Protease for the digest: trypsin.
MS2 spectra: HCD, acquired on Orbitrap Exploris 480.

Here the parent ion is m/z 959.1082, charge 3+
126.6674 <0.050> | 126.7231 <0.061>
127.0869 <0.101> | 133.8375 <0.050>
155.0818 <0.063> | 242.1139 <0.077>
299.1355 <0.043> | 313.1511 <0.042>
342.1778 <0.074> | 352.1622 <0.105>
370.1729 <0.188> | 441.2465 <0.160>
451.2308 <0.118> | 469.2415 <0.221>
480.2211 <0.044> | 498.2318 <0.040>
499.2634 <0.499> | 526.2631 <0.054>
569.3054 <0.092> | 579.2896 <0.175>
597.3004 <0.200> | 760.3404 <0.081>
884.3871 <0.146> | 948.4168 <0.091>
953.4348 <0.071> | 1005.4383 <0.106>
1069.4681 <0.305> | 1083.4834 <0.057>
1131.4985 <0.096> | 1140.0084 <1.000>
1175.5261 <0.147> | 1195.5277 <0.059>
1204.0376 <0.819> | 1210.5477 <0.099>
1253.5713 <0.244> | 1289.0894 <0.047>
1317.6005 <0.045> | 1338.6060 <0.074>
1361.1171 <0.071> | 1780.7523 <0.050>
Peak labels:
  127.0869 a2
  155.0818 b2
  242.1139 b3
  299.1355 b4
  313.1511 internal-PSGA
  342.1778 a5
  352.1622 b5-H2O
  370.1729 b5
  441.2465 a6
  451.2308 b6-H2O
  469.2415 b6
  499.2634 y5
  526.2631 b7
  569.3054 a8
  579.2896 b8-H2O
  597.3004 b8
  884.3871 y18++
  948.4168 y20++
  953.4348 precursor-NH3+++
  1005.4383 y21++
  1069.4681 y11
  1083.4834 y23++
  1140.0084 y24++
  1175.5261 y25++
  1195.5277 y26-NH3++
  1204.0376 y26++
  1253.5713 y27++
  1289.0894 y28++
  1317.6005 y29++
  1361.1171 y30++
Best candidate: GPSGAVGAP[Oxidation]GVNGAP[Oxidation]GEAGRDGNP[Oxidation]GNDGPP[Oxidation]GR
Probability correct: 0.35
Observed mass: 2874.303 Da